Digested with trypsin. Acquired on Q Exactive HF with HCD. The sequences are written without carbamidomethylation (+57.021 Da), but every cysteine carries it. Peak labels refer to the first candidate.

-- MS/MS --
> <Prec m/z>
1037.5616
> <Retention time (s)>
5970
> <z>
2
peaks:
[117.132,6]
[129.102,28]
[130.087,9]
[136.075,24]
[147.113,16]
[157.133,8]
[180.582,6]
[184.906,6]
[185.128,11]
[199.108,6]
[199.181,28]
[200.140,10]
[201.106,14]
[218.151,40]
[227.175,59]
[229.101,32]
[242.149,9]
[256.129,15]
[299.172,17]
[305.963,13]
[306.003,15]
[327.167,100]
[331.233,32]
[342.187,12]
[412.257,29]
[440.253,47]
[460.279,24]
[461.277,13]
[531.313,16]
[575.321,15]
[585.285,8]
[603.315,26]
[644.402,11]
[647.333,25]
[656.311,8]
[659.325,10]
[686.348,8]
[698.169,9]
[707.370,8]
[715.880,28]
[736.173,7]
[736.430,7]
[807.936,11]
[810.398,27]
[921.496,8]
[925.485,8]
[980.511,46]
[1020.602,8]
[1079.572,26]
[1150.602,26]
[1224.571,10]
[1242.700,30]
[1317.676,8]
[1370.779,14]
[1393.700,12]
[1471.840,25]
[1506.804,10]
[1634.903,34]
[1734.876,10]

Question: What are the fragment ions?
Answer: 147.113 [y1] | 461.277 [y5] | 647.333 [y7] | 810.398 [y8] | 980.511 [y10] | 1079.572 [y11] | 1150.602 [y12] | 1393.700 [y14] | 1506.804 [y15] | 1734.876 [y17] | 227.175 [b2] | 129.102 [y1-H2O] | 130.087 [y1-NH3] | 199.181 [a2] | 342.187 [int. IPM] | 656.311 [int. PMINEA] | 136.075 [immonium Y]

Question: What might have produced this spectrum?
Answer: ILIPMINEAVGIYADGVASK
Conf.: secure